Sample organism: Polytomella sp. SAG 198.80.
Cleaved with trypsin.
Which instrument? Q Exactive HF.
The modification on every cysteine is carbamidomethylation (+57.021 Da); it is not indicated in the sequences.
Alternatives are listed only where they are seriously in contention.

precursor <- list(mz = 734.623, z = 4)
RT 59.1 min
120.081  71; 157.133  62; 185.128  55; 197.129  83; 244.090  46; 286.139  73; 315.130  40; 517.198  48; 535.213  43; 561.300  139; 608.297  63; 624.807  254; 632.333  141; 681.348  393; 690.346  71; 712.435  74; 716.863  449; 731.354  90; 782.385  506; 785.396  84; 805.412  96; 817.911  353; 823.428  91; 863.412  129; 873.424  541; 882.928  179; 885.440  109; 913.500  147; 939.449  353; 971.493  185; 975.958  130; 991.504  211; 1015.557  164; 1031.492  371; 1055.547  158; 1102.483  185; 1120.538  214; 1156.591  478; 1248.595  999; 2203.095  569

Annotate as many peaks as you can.
863.412,y7
991.504,y8 +K
1120.538,y9 +E
1248.595,y11 +GA
624.807,y11^2+
681.348,y12^2+ +I
716.863,y13^2+ +A
782.385,y14^2+ +M
817.911,y15^2+ +A
939.449,y17^2+ +DQ
1031.492,y19^2+ +LA
185.128,b2 +AL
561.300,b5 +FTQ
632.333,b6 +A
731.354,y6-NH3
873.424,y16-NH3^2+
1156.591,b11-NH3
157.133,a2
244.090,DQ internal
315.130,ADQ internal
120.081,imm. F

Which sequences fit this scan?
ALFTQALELADQAMAIGAEKDQEESKK
Conf.: confident

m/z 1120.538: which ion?
At m/z 1120.538 the ion is y9, which denotes the last 9 residues (EKDQEESKK), charge 1+.

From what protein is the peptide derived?
PB1 domain-containing protein (PPAR00522_LOCUS13407, A0A7S0V5M7, Polytomella parva), residues 509 to 535.

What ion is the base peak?
Peak m/z 1248.595 -> y11: the last 11 residues (GAEKDQEESKK), charge 1+.